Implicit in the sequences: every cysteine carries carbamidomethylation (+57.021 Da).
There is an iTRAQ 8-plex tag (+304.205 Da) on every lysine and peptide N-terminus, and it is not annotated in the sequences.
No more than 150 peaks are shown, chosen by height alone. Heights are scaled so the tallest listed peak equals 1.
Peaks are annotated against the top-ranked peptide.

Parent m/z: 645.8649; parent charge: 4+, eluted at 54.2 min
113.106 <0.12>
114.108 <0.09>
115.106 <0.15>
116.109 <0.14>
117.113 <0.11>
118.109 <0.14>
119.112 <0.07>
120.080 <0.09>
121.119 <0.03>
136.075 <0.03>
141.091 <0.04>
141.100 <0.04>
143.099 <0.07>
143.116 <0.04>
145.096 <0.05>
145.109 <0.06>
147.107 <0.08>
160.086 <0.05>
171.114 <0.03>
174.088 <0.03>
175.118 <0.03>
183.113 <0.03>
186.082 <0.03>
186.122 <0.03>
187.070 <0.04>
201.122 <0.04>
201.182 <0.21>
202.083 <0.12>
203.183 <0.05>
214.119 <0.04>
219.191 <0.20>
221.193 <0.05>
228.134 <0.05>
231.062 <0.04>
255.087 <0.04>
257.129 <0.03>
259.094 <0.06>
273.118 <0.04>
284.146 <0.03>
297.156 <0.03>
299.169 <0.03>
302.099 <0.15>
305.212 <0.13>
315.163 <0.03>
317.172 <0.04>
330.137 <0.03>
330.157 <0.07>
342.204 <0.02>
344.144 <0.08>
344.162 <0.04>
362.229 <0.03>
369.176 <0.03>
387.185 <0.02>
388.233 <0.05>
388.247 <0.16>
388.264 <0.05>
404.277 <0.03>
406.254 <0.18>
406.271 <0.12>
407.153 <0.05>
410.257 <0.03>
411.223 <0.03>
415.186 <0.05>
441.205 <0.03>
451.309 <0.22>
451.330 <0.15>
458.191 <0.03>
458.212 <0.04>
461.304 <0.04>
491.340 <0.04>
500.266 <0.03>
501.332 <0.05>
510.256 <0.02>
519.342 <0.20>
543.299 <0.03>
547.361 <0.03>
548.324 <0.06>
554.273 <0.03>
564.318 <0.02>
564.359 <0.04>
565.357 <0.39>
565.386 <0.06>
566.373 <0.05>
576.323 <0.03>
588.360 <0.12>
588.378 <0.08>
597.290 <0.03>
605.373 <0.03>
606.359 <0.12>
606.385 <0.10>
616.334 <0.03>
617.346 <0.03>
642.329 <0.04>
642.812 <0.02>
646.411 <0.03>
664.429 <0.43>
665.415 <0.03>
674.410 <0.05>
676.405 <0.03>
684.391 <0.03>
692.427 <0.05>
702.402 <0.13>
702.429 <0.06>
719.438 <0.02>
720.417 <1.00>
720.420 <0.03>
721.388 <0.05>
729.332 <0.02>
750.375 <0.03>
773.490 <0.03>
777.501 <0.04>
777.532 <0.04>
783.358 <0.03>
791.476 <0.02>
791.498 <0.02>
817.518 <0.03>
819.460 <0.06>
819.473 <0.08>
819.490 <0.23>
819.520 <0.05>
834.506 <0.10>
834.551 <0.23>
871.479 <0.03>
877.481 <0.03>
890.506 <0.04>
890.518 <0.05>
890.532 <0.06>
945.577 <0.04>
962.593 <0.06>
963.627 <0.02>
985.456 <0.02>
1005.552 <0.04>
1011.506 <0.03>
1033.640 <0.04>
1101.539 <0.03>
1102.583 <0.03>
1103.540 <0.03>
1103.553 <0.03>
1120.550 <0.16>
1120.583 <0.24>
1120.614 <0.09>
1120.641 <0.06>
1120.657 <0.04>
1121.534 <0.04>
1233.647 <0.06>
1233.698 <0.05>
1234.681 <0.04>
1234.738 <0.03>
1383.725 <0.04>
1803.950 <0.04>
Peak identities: 451.309 is y1, 565.357 is y2, 664.429 is y3, 777.501 is y4, 834.551 is y5, 962.593 is y6, 1033.640 is y7, 1120.657 is y8, 1234.681 is y9, 674.410 is y10^2, 406.254 is b1, 519.342 is b2, 606.385 is b3, 720.417 is b4, 819.490 is b5, 890.518 is b6, 1005.552 is b7, 1120.583 is b8, 1233.647 is b9, 1803.950 is b15, 548.324 is y2-NH3, 817.518 is y5-NH3, 945.577 is y6-NH3, 501.332 is b2-H2O, 588.360 is b3-H2O, 702.402 is b4-H2O, 1102.583 is b8-H2O, 1103.553 is b8-NH3, 491.340 is a2, 692.427 is a4, 143.116 is int. VA-CO, 171.114 is int. VA, 174.088 is int. SN-CO, 183.113 is int. LS-H2O, 186.122 is int. NV-CO, 187.070 is int. AD, 201.122 is int. LS, 202.083 is int. SN, 214.119 is int. NV, 228.134 is int. LN, 231.062 is int. DD, 273.118 is int. NSA, 299.169 is int. QGI, 302.099 is int. ADD, 342.204 is int. DLL, 344.144 is int. DDL, 305.212 is cleaved tag, 113.106 is tag reporter, 114.108 is tag reporter, 115.106 is tag reporter, 116.109 is tag reporter, 117.113 is tag reporter, 118.109 is tag reporter, 119.112 is tag reporter, 121.119 is tag reporter
Possible sequences:
1. TLSNVADDLLNSAQGIVNK (0.99)
Intensity explained: 57%
Bond coverage: 18 of 18
Precursor neutral mass: 2579.430 Da
Order not shown by the fragments: none

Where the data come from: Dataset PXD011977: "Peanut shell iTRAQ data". Sample origin: Arachis hypogaea. Recorded for this sample: run type: fraction series; material: shell; extract: high-pH reversed-phase peptide fraction; itraq channels: mixed treatment conditions. The sample was digested using trypsin. Instrument used: TripleTOF 5600.